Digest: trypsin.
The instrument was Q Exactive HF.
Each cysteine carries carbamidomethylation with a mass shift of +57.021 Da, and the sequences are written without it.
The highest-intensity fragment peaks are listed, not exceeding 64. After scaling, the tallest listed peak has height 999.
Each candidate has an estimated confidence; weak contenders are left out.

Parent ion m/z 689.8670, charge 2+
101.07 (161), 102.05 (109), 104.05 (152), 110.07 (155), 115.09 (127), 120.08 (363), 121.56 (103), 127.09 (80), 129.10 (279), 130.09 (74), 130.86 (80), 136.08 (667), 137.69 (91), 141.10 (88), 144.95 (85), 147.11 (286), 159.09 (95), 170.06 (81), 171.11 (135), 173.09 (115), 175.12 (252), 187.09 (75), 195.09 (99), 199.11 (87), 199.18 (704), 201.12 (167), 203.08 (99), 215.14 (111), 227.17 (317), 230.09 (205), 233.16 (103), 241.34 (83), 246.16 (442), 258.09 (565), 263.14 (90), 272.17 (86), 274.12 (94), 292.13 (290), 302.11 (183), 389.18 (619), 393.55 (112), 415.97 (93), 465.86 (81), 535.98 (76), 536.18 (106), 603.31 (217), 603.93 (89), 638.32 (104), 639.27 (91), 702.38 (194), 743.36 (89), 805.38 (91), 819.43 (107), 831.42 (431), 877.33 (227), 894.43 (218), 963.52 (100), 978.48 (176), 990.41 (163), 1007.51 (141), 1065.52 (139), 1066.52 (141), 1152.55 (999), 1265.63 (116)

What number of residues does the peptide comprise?
Its length is 12 residues.

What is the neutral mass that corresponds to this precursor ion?
Applying (m/z − 1.00728) × 2 yields 1377.719 Da.

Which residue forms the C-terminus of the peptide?
R = arginine.

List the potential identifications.
LLSSFEVLEDAR
How sure: very high, 99%

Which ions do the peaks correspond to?
y10 1152.55, a2 199.18, y2 246.16, y7 831.42, F immonium 120.08, b2 227.17, y1 175.12, y5 603.31, y6 702.38, y8 978.48, y9 isotope 1066.52, y9 1065.52, y11 1265.63, E immonium 102.05